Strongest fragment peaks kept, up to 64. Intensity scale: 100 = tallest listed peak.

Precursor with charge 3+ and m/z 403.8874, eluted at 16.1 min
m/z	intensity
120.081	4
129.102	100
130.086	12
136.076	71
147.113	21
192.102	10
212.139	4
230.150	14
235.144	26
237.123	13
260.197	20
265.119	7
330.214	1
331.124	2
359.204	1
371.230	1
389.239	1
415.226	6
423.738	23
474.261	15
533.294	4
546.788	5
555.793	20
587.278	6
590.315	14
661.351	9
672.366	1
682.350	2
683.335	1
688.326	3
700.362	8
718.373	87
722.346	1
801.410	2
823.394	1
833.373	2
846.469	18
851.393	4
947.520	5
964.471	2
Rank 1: VYTKGAGSGELK (confidence 99%)
Elemental formula: C53H88N14O18; Calculated mass: 1208.6401 Da; Mass error: +0.2 ppm; Share of listed intensity explained: 92%; Bond coverage: 10 of 11; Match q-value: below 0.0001; Taxon: Homo sapiens; Measured neutral mass: 1208.640 Da; Residues whose order the peaks leave open: S8-G9
Ions assigned:
147.113 → y(1)
260.197 → y(2)
389.239 → y(3)
533.294 → y(5)
590.315 → y(6)
661.351 → y(7)
718.373 → y(8)
846.469 → y(9)
423.738 → y(9) 2+
947.520 → y(10)
474.261 → y(10) 2+
555.793 → y(11) 2+
129.102 → y(1)-H2O
130.086 → y(1)-NH3
371.230 → y(3)-H2O
700.362 → y(8)-H2O
415.226 → y(9)-NH3 2+
546.788 → y(11)-H2O 2+
235.144 → a(2)
212.139 → TK-H2O internal
230.150 → TK internal
237.123 → YT-CO internal
265.119 → YT internal
331.124 → GSGE internal
136.076 → imm Y

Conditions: The specimen is from Homo sapiens. Proteins were cut into peptides with trypsin. Peptides were fragmented with HCD.